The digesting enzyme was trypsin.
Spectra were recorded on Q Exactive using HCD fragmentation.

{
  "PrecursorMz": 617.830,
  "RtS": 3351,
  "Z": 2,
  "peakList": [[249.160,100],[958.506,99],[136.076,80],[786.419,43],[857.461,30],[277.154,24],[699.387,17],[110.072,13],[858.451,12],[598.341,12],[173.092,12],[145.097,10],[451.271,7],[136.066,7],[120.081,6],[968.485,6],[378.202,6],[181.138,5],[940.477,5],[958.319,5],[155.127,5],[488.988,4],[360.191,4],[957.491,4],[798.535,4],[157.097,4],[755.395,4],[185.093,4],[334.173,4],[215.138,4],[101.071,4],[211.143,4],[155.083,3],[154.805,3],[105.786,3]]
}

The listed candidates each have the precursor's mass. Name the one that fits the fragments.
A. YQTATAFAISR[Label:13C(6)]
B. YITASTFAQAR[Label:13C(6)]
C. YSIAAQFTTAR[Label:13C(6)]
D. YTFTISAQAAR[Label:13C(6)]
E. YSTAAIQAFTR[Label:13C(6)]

B

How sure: 0.99
Annotation: [(249.160, "a2"), (958.506, "y9"), (136.076, "imm Y"), (786.419, "y7"), (857.461, "y8"), (277.154, "b2"), (699.387, "y6"), (598.341, "y5"), (173.092, "internal TA"), (145.097, "internal TA-28"), (451.271, "y4"), (120.081, "imm F"), (378.202, "b3"), (181.138, "y1"), (360.191, "b3-18"), (215.138, "internal IT"), (101.071, "imm Q"), (155.083, "internal TA-18")]